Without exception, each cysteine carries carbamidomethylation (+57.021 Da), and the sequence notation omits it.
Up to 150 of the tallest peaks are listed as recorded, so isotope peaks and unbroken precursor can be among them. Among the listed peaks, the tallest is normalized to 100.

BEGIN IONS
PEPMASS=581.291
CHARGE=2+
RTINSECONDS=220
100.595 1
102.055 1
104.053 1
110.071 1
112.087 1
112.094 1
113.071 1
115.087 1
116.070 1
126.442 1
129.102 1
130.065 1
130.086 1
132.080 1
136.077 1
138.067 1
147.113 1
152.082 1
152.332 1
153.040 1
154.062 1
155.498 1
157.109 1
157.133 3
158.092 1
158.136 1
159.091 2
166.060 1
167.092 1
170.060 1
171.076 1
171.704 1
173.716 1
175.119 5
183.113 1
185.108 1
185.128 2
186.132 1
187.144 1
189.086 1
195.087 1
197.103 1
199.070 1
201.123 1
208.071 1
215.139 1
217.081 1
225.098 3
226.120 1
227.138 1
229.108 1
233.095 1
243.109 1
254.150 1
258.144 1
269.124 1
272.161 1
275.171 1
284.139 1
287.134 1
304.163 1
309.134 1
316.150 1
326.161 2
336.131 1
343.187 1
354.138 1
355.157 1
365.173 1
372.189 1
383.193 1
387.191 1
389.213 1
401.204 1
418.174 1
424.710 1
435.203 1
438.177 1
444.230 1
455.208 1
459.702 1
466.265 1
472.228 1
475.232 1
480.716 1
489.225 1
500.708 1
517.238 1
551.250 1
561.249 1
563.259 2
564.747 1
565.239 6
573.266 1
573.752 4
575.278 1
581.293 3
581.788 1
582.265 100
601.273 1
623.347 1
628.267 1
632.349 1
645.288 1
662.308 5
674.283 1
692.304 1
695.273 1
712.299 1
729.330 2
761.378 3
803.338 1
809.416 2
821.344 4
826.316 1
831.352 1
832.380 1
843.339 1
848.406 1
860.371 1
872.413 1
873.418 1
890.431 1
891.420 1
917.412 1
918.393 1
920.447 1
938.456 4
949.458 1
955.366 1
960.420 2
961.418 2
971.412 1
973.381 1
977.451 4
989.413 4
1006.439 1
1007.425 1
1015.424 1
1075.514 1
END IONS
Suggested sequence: ALSEVSGENQK
How sure: confident, 99%
Mods: none | Theoretical neutral mass: 1160.5673 Da | Backbone bonds with an ion: 8 of 10 | Order taken from the database: A1-L2, G7-E8
Peaks accounted for: y6 (662.31); y9 (977.45); a2 (157.13); y7 (761.38); precursor^2 (581.29); y9-NH3 (960.42); b2 (185.13); y5 (575.28); y9^2 (489.23); y9-NH3^2 (480.72); y3 (389.21); b4-H2O (383.19); b3 (272.16); b3-H2O (254.15); E immonium (102.06); internal-SEV (316.15); y1-H2O (129.10); y6-NH3 (645.29); y2 (275.17); b4 (401.20); y1 (147.11); a2+i (158.14); y2-NH3 (258.14); y3-NH3 (372.19); b2+i (186.13); y8-H2O+i (873.42); y8-H2O (872.41); y1-NH3 (130.09)

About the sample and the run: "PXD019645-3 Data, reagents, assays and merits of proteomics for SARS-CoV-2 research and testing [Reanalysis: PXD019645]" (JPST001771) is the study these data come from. Sample conditions: material: cells. Enzyme: trypsin. Mass spectrometer: Orbitrap Fusion Lumos.